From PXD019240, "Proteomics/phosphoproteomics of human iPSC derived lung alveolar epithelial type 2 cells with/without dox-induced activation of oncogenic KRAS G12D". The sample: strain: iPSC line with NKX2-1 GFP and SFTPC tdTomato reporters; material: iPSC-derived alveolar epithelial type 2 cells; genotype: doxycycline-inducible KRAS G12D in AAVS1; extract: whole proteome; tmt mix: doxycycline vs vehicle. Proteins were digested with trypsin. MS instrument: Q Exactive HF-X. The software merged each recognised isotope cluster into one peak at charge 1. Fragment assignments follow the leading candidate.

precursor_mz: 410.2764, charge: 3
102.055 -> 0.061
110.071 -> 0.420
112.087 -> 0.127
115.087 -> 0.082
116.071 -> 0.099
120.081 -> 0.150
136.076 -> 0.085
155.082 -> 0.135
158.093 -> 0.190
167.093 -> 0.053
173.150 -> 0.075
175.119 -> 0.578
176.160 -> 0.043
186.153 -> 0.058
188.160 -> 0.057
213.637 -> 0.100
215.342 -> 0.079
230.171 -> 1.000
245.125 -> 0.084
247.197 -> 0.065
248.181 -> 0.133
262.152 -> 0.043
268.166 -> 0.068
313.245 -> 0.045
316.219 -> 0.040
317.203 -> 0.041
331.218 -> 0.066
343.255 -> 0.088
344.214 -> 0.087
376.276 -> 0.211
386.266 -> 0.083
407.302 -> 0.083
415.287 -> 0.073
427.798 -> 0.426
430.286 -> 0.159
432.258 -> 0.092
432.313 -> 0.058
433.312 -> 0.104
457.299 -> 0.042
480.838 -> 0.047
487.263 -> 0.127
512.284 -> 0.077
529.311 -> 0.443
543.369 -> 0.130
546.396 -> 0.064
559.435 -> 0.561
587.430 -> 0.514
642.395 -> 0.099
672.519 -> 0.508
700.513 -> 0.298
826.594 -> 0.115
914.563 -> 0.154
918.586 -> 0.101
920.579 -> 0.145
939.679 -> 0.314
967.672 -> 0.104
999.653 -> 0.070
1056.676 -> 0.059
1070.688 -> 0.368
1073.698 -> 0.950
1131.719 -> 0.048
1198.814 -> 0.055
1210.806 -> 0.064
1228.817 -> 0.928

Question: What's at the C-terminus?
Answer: Arginine (R).

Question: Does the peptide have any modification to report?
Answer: Yes - a TMT 6/10/11-plex tag on the N-terminus and a TMT 6/10/11-plex tag on K1.

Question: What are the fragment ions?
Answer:
| m/z | ion |
|---|---|
| 175.119 | y1 +R |
| 262.152 | y2 +S |
| 432.258 | y4 +GI |
| 529.311 | y5 +P |
| 642.395 | y6 +I |
| 587.430 | b1 +(tmt)-K(tmt) |
| 700.513 | b2 +I |
| 427.798 | b4²⁺ +PG |
| 967.672 | b5 +I |
| 158.093 | y1-NH3 |
| 245.125 | y2-NH3 |
| 512.284 | y5-NH3 |
| 559.435 | a1 |
| 672.519 | a2 |
| 939.679 | a5 |
| 1228.817 | prec |
| 268.166 | int(IPG) |
| 112.087 | immonium R-NH3 |
| 230.171 | intact tag |

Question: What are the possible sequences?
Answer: (tmt)-K(tmt)IPGISR - 99%

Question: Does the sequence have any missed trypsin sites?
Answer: 1 altogether: after K1.

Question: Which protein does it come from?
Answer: GMP synthase [glutamine-hydrolyzing] (GMPS, P49915), residues 671 to 677.

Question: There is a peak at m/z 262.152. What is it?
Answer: The annotation at m/z 262.152 is y2, which stands for the last 2 residues (SR), charge 1+.